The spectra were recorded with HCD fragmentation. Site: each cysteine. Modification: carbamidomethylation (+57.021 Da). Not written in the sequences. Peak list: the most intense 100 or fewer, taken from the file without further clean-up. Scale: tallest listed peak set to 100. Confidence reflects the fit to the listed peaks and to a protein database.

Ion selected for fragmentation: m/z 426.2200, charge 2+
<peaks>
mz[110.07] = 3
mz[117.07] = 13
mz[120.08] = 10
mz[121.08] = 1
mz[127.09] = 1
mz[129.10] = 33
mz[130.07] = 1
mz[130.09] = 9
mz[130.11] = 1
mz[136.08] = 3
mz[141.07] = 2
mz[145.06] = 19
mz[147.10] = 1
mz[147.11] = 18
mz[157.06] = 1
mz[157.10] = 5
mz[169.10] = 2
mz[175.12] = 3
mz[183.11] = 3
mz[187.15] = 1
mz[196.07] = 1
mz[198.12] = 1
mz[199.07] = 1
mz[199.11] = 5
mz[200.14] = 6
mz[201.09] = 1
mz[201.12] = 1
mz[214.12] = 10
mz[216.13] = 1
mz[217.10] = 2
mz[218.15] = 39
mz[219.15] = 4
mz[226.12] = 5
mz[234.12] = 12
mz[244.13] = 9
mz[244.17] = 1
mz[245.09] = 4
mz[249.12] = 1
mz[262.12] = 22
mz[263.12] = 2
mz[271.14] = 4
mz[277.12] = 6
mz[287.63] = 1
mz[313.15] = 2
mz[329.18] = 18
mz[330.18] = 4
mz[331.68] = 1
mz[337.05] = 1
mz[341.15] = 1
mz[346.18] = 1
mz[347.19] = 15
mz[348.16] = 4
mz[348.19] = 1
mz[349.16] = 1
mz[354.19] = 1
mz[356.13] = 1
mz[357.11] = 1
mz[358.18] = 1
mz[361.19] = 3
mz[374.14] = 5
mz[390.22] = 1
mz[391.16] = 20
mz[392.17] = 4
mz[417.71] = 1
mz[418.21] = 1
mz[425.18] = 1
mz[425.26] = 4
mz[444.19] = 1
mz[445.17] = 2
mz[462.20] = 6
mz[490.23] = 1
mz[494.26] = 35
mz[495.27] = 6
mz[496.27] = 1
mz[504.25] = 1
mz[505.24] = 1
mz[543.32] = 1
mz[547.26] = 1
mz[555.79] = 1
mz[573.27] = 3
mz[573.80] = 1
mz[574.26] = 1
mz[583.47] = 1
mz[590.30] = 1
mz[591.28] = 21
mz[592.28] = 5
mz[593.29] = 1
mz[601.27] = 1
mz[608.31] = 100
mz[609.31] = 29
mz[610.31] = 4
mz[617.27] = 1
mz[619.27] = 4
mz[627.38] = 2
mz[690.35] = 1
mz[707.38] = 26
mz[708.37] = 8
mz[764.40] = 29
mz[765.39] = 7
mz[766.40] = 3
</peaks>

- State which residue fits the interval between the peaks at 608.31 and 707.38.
  Peak-to-peak difference 99.07; matches valine (V), residue mass 99.07.

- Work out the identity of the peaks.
  - y1, 147.11
- y2, 218.15
- y3, 347.19
- y4, 494.26
- y5, 608.31
- y6, 707.38
- y6 2+, 354.19
- y7, 764.40
- b2, 145.06
- b3, 244.13
- b4, 358.18
- b5, 505.24
- y1-H2O, 129.10
- y1-NH3, 130.09
- y2-H2O, 200.14
- y2-NH3, 201.12
- y3-H2O, 329.18
- y5-H2O, 590.30
- y5-NH3, 591.28
- y6-NH3, 690.35
- b3-H2O, 226.12
- b4-NH3, 341.15
- a2, 117.07
- a3, 216.13
- precursor-NH3 2+, 417.71
- internal-GV, 157.10
- internal-EA, 201.09
- internal-VN, 214.12
- internal-NF-CO, 234.12
- internal-FE-CO, 249.12
- internal-NF, 262.12
- internal-GVN, 271.14
- internal-FE, 277.12
- internal-FEA, 348.16
- internal-VNF, 361.19
- internal-NFE, 391.16
- internal-GVNF, 418.21
- internal-NFEA, 462.20
- internal-VNFE, 490.23
- Imm-F, 120.08
- Imm-F isotope, 121.08
- y1-H2O isotope, 130.11
- y2 isotope, 219.15
- internal-NF isotope, 263.12
- y3-H2O isotope, 330.18
- y3 isotope, 348.19
- internal-FEA isotope, 349.16
- internal-NFE isotope, 392.17
- y4 isotope, 495.27
- y4 2nd isotope, 496.27
- y5-NH3 isotope, 592.28
- y5 isotope, 609.31
- y5 2nd isotope, 610.31
- y6 isotope, 708.37

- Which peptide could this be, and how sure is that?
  {"SGVNFEAK": 0.99}

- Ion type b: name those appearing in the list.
  b2, b3, b4 and b5.

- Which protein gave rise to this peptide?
  Voltage-dependent L-type calcium channel subunit beta-3 (CACNB3, P54284), residues 83 to 90.